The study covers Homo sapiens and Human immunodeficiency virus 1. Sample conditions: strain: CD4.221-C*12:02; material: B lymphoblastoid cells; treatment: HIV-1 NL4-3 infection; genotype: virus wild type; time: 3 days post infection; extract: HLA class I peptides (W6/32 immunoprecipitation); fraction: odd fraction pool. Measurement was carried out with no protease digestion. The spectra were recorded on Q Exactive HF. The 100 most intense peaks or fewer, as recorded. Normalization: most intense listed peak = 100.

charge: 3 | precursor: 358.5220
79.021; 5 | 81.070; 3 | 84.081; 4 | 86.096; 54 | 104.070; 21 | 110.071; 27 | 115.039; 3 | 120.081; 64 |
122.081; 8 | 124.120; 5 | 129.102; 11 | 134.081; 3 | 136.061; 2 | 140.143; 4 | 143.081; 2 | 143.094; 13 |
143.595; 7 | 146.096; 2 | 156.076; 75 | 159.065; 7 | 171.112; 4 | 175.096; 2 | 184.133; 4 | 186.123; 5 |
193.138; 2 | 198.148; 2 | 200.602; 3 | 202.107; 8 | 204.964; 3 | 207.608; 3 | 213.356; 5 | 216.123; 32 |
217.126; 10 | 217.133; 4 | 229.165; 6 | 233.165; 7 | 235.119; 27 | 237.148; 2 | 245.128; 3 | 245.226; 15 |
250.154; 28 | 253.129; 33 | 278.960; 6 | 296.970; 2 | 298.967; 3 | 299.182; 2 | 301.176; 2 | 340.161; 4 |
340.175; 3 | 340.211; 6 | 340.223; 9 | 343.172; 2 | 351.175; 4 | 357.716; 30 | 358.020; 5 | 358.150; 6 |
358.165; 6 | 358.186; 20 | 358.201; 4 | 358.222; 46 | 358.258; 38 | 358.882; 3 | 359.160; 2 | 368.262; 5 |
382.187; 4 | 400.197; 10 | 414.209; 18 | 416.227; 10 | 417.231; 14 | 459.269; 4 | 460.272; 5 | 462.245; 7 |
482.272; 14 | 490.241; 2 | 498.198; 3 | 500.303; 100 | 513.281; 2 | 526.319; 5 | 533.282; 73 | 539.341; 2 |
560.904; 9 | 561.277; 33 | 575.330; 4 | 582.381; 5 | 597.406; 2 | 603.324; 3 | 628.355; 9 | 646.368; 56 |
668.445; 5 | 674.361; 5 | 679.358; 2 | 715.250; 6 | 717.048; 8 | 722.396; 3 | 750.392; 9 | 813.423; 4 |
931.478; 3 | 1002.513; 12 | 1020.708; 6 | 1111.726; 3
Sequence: AARDFLFPH
Certainty: 0.99
Modifications: none; Chemical formula: C51H72N14O12; Calculated mass: 1072.5454 Da; Share of listed intensity explained: 43%; Bond coverage: 8 of 8; From protein: Rab3 GTPase-activating protein non-catalytic subunit (RAB3GAP2, Q9H2M9); Precursor neutral mass: 1072.544 Da; Stretches of unproven order: none
Ion assignments: 86.10: Imm-L/I | 110.07: Imm-H | 120.08: Imm-F | 143.08: b2 | 156.08: y1 | 200.60: y3(2+) | 207.61: b4(2+) | 235.12: y2-H2O | 253.13: y2 | 299.18: b3 | 343.17: internal-ARD | 382.19: y3-H2O | 400.20: y3 | 414.21: b4 | 490.24: internal-ARDF | 513.28: y4 | 533.28: a5 | 561.28: b5 | 646.37: a6 | 674.36: b6 | 931.48: y7 | 1002.51: y8